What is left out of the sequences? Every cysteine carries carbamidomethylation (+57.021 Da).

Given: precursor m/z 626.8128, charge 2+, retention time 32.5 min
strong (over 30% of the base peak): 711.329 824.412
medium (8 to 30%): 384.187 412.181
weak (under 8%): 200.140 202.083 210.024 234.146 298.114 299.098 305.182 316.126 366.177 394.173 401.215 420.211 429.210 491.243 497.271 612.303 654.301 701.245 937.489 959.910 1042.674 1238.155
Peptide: GGSNIIGYADASK (prob. 0.99)
Mods: none | Calculated mass: 1251.6095 Da | Mass error: +1.2 ppm | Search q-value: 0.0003 | Species: Clavibacter nebraskensis | Precursor neutral mass: 1251.611 Da
Peak annotations: 234.146: y2, 305.182: y3, 420.211: y4, 491.243: y5, 654.301: y6, 711.329: y7, 824.412: y8, 937.489: y9, 202.083: b3, 316.126: b4, 429.210: b5, 298.114: b4-H2O, 299.098: b4-NH3, 412.181: b5-NH3, 401.215: a5

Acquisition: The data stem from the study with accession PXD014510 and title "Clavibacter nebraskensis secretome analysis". Origin (species): Clavibacter nebraskensis NCPPB 2581. Experimental condition: material: bacterial secretome; strain: DOAB232 (weakly aggressive); medium: tomato xylem sap (non-host). The digestion used trypsin. MS/MS acquired on Q Exactive.